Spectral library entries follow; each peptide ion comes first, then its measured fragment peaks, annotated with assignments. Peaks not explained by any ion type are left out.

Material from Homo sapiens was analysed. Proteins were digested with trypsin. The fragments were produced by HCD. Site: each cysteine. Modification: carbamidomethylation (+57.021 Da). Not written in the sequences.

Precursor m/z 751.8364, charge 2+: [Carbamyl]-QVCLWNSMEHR
101.071 (128) imm. Q
110.071 (135) imm. H
133.043 (180) imm. C(cam)
144.077 (310) a1
159.092 (103) imm. W
172.072 (999) b1
175.119 (638) y1
254.113 (88) b2-NH3
260.106 (133) internal-VC
271.140 (519) b2
295.152 (106) y2-NH3
312.178 (520) y2
414.144 (86) b3-NH3
431.171 (89) b3
659.294 (222) y5
756.310 (119) y6-NH3
773.337 (458) y6
942.390 (119) y7-NH3
959.415 (625) y7
1072.499 (282) y8
1232.529 (246) y9
Conf.: 99%

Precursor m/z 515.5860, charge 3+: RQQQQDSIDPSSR
112.088 (37) imm. R-NH3
157.109 (29) y1-H2O
175.120 (182) y1
185.092 (64) internal-PS
285.167 (189) b2
349.182 (80) y3
413.226 (170) b3
429.214 (59) y4-NH3
446.237 (999) y4
541.285 (174) b4
561.264 (230) y5
669.343 (81) b5
674.349 (66) y6
761.387 (84) y7
784.371 (115) b6
853.396 (80) b7-H2O
858.399 (25) y8-H2O
871.400 (122) b7
876.411 (95) y8
Conf.: 99%